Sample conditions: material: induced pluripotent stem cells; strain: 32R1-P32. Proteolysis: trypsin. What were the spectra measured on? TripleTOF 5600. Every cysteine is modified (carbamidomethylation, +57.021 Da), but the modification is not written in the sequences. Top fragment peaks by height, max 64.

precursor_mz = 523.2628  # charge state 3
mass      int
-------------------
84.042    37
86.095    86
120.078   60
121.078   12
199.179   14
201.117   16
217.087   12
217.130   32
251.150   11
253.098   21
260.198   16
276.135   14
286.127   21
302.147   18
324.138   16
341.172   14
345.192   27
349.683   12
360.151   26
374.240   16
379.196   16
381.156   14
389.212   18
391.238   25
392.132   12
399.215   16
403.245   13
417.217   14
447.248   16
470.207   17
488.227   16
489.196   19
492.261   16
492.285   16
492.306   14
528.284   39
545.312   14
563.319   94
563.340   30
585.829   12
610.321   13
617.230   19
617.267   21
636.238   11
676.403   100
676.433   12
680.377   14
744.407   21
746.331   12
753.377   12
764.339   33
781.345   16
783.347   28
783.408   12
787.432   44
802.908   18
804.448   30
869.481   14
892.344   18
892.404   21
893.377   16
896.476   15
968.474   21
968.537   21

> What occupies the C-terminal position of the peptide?
K (lysine).

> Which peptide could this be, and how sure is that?
AGPFDEFQIATMLK [confident, 99%]

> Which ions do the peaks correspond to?
y2 at 260.198; y3 at 391.238; y4 at 492.285; y5 at 563.319; y6 at 676.403; b6 at 617.267; b7 at 764.339; y5-H2O at 545.312; y7-NH3 at 787.432; b5-H2O at 470.207; IATM internal at 417.217; PFDE internal at 489.196; imm. L/I at 86.095; imm. F at 120.078